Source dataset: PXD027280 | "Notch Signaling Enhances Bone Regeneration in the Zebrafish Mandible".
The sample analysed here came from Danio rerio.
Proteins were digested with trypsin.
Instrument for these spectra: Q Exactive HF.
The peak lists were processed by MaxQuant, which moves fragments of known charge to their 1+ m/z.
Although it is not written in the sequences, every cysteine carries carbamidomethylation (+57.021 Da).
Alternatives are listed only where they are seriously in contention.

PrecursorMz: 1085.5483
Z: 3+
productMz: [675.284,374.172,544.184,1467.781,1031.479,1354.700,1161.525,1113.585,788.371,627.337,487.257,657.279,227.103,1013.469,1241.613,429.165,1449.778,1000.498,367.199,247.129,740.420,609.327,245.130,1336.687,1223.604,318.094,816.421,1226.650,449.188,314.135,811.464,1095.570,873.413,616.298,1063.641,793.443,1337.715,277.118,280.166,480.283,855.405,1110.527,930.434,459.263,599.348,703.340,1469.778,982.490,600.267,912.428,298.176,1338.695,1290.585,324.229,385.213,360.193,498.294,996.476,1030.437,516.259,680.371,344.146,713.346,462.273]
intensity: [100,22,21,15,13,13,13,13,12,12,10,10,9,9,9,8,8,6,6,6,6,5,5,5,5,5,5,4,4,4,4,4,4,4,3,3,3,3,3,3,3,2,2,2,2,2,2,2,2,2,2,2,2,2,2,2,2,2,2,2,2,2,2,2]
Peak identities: y2 +DL at 247.129, y4 +SD at 449.188, y6 +PE at 675.284, y7 +I at 788.371, y10 +PFE at 1161.525, y11 +E at 1290.585, b8 at 873.413, b9 +G at 930.434, b10 +T at 1031.479, b12 +PL at 1241.613, b13 +I at 1354.700, b14 +L at 1467.781, y3-H2O at 344.146, y6-H2O at 657.279, b8-H2O at 855.405, b9-H2O at 912.428, b10-H2O at 1013.469, b11-H2O at 1110.527, b12-H2O at 1223.604, b13-H2O at 1336.687, b14-H2O at 1449.778, EP internal at 227.103, PF internal at 245.130, FE internal at 277.118, PTV-H2O internal at 280.166, PTV internal at 298.176, PES internal at 314.135, SDD internal at 318.094, PLI internal at 324.229, EPF internal at 374.172, PESD internal at 429.165, LEPF internal at 487.257, PTVSL internal at 498.294, PTVSLE internal at 627.337
Match: TAQGWISEGTPLILPTVSLEPFEIPESDDL, probability 0.90
Molecular formula: C148H228N32O50
Precursor mass error: -1.6 ppm
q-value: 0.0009
Organism: Danio rerio
Residues whose order the peaks leave open: T1-E8, P11-L12, P15-L19, P21-E23, P25-E26, S27-D28, D29-L30